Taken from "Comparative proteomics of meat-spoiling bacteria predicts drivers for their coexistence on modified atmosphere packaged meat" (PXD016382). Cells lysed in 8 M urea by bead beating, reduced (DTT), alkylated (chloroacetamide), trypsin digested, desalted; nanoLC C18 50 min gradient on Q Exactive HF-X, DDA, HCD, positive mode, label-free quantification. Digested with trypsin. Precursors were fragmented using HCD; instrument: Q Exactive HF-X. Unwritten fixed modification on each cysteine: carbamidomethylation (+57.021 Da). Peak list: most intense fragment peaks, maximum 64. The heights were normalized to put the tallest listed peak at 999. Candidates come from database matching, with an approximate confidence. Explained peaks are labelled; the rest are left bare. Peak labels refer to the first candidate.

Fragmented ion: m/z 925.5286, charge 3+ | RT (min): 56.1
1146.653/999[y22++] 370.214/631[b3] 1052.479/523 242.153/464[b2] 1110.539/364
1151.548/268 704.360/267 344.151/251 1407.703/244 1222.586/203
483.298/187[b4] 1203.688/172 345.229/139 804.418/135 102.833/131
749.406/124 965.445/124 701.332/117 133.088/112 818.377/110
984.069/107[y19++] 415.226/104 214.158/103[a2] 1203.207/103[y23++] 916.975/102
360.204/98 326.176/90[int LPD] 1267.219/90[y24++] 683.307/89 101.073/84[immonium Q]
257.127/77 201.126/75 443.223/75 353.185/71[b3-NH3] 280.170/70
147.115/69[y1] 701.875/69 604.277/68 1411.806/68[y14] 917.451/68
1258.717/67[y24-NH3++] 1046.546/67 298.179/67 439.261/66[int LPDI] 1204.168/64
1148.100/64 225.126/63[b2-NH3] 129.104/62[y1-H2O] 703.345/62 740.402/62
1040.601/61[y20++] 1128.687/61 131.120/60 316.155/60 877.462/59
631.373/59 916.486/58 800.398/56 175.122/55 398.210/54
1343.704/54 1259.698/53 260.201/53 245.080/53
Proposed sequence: IQQLPDILSNQIAAGEVVERPASVVK
Certainty: probable
Alternatives: n/a
Elemental formula: C122H208N34O39
Theoretical neutral mass: 2773.5338 Da
Precursor mass error: +10.9 ppm
Matched intensity: 39%
Protein: DNA mismatch repair protein MutL (mutL, A0A2X0S420)
Protein positions: 5-30
Protein's organism: Brochothrix thermosphacta
Stretches of unproven order: I1-Q2, P5-D6, L8-I12, A13-V25
Apparently also in the isolation window: SLDEGQAVSFDVEDGQR/2 at m/z 926.43, with y1 175.122, b2 201.126, b3 316.155, y3 360.204, y5 604.277, y6 703.345, y7 818.377, y8 965.445, y9 1052.479, y10 1151.548, y11 1222.586